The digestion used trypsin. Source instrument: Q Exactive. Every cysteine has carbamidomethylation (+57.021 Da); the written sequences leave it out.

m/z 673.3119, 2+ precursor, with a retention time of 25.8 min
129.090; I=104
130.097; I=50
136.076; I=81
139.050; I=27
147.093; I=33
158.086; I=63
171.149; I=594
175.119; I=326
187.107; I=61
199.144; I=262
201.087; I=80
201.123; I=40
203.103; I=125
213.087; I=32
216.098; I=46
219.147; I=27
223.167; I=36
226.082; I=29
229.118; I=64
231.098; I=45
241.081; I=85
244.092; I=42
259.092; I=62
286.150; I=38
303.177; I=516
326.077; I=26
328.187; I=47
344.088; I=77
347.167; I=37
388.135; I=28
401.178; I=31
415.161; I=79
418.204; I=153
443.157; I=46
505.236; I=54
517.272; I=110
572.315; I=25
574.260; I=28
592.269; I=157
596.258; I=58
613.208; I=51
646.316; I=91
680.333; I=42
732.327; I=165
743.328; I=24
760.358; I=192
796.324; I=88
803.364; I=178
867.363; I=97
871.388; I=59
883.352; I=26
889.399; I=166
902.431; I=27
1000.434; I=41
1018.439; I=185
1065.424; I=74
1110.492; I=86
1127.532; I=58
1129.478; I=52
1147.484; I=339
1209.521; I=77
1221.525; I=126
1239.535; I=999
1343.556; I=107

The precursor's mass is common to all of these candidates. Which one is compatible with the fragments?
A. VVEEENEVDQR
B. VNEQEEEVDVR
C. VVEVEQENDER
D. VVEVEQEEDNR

Answer: A, VVEEENEVDQR.

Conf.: fairly confident, 90%
Fragment assignments: 171.15 is a2, 175.12 is y1, 199.14 is b2, 201.12 is internal VE-CO, 216.10 is internal EN-CO, 226.08 is internal EN-H2O, 229.12 is internal VE, 231.10 is internal EE-CO, 241.08 is internal EE-H2O, 244.09 is internal EN, 259.09 is internal EE, 286.15 is y2-NH3, 303.18 is y2, 328.19 is b3, 388.14 is internal EEE, 401.18 is y3-NH3, 418.20 is y3, 517.27 is y4, 646.32 is y5, 743.33 is y6-NH3, 760.36 is y6, 871.39 is y7-H2O, 889.40 is y7, 1000.43 is y8-H2O, 1018.44 is y8, 1129.48 is y9-H2O, 1147.48 is y9